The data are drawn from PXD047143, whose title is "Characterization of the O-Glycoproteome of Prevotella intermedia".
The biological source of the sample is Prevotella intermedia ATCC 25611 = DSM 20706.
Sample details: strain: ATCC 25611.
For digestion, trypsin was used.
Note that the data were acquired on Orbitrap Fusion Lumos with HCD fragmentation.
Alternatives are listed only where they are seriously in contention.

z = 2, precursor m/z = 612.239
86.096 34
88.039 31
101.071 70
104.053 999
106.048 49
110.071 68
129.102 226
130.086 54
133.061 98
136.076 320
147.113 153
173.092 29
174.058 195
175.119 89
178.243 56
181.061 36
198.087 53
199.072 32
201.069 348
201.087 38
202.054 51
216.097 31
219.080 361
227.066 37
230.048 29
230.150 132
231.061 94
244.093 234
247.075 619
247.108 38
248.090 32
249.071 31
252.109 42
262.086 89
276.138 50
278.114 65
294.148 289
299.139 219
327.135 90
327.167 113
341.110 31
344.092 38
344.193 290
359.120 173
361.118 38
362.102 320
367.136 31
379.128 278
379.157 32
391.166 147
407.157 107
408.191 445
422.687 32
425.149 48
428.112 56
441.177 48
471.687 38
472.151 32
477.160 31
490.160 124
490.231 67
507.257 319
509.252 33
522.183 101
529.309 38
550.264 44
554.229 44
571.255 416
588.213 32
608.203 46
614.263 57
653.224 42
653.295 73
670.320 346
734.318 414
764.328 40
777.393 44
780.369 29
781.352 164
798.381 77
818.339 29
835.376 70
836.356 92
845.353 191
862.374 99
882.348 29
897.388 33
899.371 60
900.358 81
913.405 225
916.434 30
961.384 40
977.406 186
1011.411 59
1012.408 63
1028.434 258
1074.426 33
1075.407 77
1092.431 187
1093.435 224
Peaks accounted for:
* 88.04 = immonium D
* 101.07 = immonium Q
* 104.05 = immonium M
* 129.10 = y1-H2O
* 130.09 = y1-NH3
* 136.08 = immonium Y
* 147.11 = y1
* 216.10 = DQ-CO internal
* 219.08 = a2
* 230.15 = y2-CH4SO
* 231.06 = DD internal
* 244.09 = DQ internal
* 247.08 = b2
* 262.09 = NM[Oxidation] internal
* 276.14 = y2-H2O
* 278.11 = YN internal
* 294.15 = y2
* 299.14 = YY-CO internal
* 327.14 = YY internal
* 344.09 = b3-H2O
* 344.19 = y3-CH4SO
* 359.12 = DDQ internal
* 362.10 = b3
* 391.17 = y3-NH3
* 407.16 = DQY internal
* 408.19 = y3
* 425.15 = YNM[Oxidation] internal
* 441.18 = YYN internal
* 472.15 = b4-H2O
* 490.16 = b4
* 507.26 = y4-CH4SO
* 522.18 = DDQY internal
* 554.23 = y4-NH3
* 571.26 = y4
* 588.21 = YYNM[Oxidation] internal
* 653.22 = b5
* 670.32 = y5-CH4SO
* 734.32 = y5
* 798.38 = y6-CH4SO
* 845.35 = y6-NH3
* 862.37 = y6
* 913.41 = y7-CH4SO
* 977.41 = y7
* 1028.43 = y8-CH4SO
* 1074.43 = y8-H2O
* 1075.41 = y8-NH3
* 1092.43 = y8
* 1093.44 = y8 iso1
First choice: MDDQYYNM[Oxidation]K
Probability correct: 99%
Formula: C51H74N12O19S2
Taxon: Prevotella intermedia
Residues the ladder does not order: none